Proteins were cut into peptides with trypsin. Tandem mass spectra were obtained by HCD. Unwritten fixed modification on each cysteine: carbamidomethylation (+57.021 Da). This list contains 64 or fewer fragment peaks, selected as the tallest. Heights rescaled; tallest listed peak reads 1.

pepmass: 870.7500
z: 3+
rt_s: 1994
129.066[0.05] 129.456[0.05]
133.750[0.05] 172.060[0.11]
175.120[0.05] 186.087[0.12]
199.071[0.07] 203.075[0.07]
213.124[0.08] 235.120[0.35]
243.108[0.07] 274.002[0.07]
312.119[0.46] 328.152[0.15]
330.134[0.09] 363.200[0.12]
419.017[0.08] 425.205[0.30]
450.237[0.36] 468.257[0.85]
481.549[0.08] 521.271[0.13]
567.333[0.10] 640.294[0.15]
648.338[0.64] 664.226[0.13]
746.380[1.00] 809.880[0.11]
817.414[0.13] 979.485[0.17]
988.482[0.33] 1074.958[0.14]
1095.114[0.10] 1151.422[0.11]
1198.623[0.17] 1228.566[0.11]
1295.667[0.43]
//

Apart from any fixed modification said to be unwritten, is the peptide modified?
Yes, acetylation on the N-terminus.

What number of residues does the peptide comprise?
Residue count: 25.

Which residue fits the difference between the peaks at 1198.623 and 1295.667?
For a gap of 97.044, the match is proline (P), with residue mass 97.053.

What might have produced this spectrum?
(ac)-EASLGTQEQNQSPPLGNAPQASTSR (almost certain)

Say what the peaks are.
b1 (172.060), y1 (175.120), int(NA) (186.087), int(QN) (243.108), b3-H2O (312.119), b3 (330.134), y3 (363.200), b4-H2O (425.205), y4 (450.237), y5 (521.271), y13++ (648.338), y7 (746.380), y8 (817.414), y10 (988.482), y12 (1198.623), b11 (1228.566), y13 (1295.667)

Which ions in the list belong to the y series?
y1, y3, y4, y5, y7, y8, y10, y12 and y13.